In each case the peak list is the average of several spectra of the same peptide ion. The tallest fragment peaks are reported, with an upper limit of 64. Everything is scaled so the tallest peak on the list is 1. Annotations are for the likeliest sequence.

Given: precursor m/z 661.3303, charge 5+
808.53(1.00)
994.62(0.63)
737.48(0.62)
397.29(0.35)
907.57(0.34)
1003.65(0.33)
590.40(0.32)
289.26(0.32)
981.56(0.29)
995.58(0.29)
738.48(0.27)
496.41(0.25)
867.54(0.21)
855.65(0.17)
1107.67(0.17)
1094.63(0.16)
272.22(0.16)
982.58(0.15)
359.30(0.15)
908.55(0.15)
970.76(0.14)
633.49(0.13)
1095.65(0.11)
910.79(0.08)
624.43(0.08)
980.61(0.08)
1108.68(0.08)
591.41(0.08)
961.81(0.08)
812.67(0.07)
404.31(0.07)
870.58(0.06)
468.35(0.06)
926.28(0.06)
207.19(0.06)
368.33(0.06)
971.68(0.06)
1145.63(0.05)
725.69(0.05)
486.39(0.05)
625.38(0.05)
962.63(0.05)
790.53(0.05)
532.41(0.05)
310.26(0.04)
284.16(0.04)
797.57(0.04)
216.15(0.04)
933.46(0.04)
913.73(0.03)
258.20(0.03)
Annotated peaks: 272.22 y2, 359.30 y3, 496.41 y4, 624.43 y5, 981.56 y8, 1094.63 y9, 926.28 y17++, 994.62 y18++, 737.48 b21+++, 867.54 b8-H2O, 910.79 b17-H2O++, 982.58 y8 13C, 1095.65 y9 13C
First choice: GLAYLHDDMSIVHGNLTASNVLLDEQHSPR (confidence 0.90)
Chemical formula: C142H224N42O47S
Calculated monoisotopic mass: 3301.6150 Da

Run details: The origin of the sample is Zea mays. MS/MS fragmentation: HCD. Fragments were measured at unit resolution, so match them within 0.5 m/z.